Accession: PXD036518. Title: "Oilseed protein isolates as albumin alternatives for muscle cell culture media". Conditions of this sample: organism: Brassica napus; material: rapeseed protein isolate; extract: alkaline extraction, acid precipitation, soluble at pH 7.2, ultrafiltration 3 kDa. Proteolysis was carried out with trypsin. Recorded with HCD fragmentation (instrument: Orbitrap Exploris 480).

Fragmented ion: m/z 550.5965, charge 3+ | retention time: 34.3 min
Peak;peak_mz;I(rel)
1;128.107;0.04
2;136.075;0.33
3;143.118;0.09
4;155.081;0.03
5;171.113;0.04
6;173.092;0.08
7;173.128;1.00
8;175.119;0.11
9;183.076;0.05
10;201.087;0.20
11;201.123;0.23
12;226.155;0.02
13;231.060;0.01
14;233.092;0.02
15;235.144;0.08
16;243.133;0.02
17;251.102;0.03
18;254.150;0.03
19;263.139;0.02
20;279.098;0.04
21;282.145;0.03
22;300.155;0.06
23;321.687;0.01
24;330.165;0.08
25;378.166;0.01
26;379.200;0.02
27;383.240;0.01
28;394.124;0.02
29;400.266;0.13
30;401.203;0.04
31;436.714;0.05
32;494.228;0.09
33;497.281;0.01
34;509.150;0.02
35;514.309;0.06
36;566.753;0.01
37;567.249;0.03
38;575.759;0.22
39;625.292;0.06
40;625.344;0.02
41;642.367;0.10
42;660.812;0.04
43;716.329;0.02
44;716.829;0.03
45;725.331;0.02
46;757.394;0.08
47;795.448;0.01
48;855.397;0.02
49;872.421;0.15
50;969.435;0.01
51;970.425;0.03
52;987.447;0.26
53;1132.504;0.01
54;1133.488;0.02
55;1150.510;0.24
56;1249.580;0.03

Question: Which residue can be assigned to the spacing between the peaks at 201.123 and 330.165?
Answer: It works out to 129.042, which fits glutamate (E) (residue mass 129.043).

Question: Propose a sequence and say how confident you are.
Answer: SIEAVYDDDQNPKR
Confidence: 99%

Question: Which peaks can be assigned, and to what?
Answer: 136.075 -> immonium Y, 143.118 -> int. AV-CO, 171.113 -> int. AV, 173.092 -> int. EA-CO, 173.128 -> a2, 175.119 -> y1, 183.076 -> int. EA-H2O, 201.087 -> int. EA, 201.123 -> b2, 226.155 -> int. PK, 231.060 -> int. DD, 235.144 -> int. VY-CO, 243.133 -> int. IE, 251.102 -> int. YD-CO, 263.139 -> int. VY, 279.098 -> int. YD, 282.145 -> int. EAV-H2O, 300.155 -> int. EAV, 321.687 -> y5^2, 330.165 -> b3, 378.166 -> int. VYD, 379.200 -> y6^2, 383.240 -> y3-NH3, 394.124 -> int. YDD, 400.266 -> y3, 401.203 -> b4, 436.714 -> y7^2, 494.228 -> y8^2, 497.281 -> y4-NH3, 509.150 -> int. YDDD, 514.309 -> y4, 566.753 -> y9-H2O^2, 567.249 -> y9-NH3^2, 575.759 -> y9^2, 625.292 -> y10^2, 625.344 -> y5-NH3, 642.367 -> y5, 660.812 -> y11^2, 716.329 -> y12-H2O^2, 716.829 -> y12-H2O^2 iso1, 725.331 -> y12^2, 757.394 -> y6, 855.397 -> y7-NH3, 872.421 -> y7, 969.435 -> y8-H2O, 970.425 -> y8-NH3, 987.447 -> y8, 1132.504 -> y9-H2O, 1133.488 -> y9-NH3, 1150.510 -> y9, 1249.580 -> y10

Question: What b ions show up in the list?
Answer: b2, b3 and b4.